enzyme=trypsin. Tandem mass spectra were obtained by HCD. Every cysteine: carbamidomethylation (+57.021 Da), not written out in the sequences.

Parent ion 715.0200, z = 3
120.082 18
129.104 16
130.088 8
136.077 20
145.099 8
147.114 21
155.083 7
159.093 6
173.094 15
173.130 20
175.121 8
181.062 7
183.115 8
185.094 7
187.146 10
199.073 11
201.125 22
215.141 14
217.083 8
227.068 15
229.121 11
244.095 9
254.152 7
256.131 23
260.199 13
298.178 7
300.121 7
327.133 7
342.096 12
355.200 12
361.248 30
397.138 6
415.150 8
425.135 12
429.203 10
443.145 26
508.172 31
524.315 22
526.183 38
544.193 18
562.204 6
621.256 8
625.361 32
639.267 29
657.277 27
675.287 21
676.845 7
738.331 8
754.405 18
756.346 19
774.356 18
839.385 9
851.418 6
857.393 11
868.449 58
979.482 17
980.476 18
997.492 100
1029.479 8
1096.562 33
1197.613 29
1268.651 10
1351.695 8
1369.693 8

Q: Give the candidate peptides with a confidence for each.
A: EDDTTLVTATVENETYTLK 0.99

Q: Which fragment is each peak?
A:
| m/z | ion |
|---|---|
| 129.104 | y1-18 |
| 130.088 | y1-17 |
| 136.077 | imm Y |
| 145.099 | internal TA-28 |
| 147.114 | y1 |
| 155.083 | internal TA-18 |
| 173.094 | internal TA |
| 173.130 | internal VT-28 |
| 183.115 | internal VT-18 |
| 187.146 | internal TL-28 |
| 201.125 | internal VT |
| 215.141 | internal TL |
| 217.083 | a2 |
| 227.068 | b2-18 |
| 229.121 | internal VE |
| 244.095 | internal EN |
| 260.199 | y2 |
| 342.096 | b3-18 |
| 361.248 | y3 |
| 443.145 | b4-18 |
| 524.315 | y4 |
| 544.193 | b5-18 |
| 562.204 | b5 |
| 625.361 | y5 |
| 657.277 | b6-18 |
| 675.287 | b6 |
| 676.845 | y12-17(2+) |
| 754.405 | y6 |
| 756.346 | b7-18 |
| 774.356 | b7 |
| 851.418 | y7-17 |
| 857.393 | b8-18 |
| 868.449 | y7 |
| 979.482 | y8-18 |
| 997.492 | y8 |
| 1029.479 | b10-18 |
| 1096.562 | y9 |
| 1197.613 | y10 |
| 1268.651 | y11 |
| 1351.695 | y12-18 |
| 1369.693 | y12 |

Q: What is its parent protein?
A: Interleukin-13 receptor subunit alpha-2 (IL13RA2, Q14627), residues 278 to 296.

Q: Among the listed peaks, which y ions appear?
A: y1, y2, y3, y4, y5, y6, y7, y8, y9, y10, y11 and y12.

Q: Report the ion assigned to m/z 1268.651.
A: That's y11 at m/z 1268.651, in other words the last 11 residues (ATVENETYTLK), charge 1+.

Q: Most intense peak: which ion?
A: The ion y8 gives the peak at m/z 997.492; it corresponds to the last 8 residues (ENETYTLK), charge 1+.